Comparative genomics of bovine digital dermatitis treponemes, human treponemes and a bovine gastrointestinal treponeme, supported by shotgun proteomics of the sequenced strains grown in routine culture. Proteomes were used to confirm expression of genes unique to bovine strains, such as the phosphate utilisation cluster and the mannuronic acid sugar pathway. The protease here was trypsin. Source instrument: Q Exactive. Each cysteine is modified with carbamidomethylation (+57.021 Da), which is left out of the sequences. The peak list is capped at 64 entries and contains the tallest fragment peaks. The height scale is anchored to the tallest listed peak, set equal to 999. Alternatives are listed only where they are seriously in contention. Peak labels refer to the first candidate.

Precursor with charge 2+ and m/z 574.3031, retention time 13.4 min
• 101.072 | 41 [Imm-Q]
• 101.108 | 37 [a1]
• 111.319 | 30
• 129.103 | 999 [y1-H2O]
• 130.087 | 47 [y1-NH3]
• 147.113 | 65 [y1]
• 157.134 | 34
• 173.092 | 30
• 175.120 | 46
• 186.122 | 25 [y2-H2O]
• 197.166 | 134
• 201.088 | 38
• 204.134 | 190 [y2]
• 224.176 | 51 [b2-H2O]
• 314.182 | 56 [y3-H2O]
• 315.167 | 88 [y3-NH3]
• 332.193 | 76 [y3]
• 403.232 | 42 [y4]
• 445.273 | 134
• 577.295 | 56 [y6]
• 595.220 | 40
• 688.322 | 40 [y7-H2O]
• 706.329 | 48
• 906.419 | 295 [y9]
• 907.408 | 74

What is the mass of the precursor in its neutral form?
By the relation M = (m/z − 1.00728) × 2, M is 1146.592 Da.

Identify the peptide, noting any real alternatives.
KLAEESSAQGK 0.98

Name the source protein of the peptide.
HAMP domain-containing protein (FUT82_10270, A0AAE6IUF3, Treponema phagedenis), residues 553 to 563; number of other genes with the same peptide: 13.

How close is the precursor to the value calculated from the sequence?
The theoretical m/z is 574.3013, which gives an error of +3.1 ppm.